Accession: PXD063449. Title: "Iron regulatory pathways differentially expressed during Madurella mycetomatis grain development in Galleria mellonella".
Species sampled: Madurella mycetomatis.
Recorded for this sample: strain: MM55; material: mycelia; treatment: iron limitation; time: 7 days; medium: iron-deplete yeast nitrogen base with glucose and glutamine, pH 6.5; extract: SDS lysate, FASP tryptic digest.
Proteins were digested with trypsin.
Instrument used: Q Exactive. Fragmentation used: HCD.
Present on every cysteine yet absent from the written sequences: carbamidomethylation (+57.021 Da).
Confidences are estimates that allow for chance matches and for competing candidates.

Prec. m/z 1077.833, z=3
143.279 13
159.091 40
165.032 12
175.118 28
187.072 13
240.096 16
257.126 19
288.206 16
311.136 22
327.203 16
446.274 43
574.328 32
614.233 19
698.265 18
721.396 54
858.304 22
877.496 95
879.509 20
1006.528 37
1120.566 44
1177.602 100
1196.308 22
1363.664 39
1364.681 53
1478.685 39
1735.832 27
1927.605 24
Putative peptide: IVNPDATDDEVQQAADADWGNEGVFQSALR [0.90]
Theoretical neutral mass: 3230.4752 Da
Share of listed intensity explained: 73%
Bonds covered: 13 of 29
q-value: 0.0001
Order not fixed by the main ion series: I1-N3, P4-A14, A15-A17, G23-V24, S27-A28
Peak annotations: 1177.602 = y11, 877.496 = y8, 721.396 = y6, 1120.566 = y10, 446.274 = y4, 159.091 = immonium W, 1478.685 = y13, 1363.664 = y12, 1006.528 = y9, 574.328 = y5, 175.118 = y1, 1735.832 = y16, 257.126 = int(QQ), 327.203 = b3, 288.206 = y2, 187.072 = int(DA)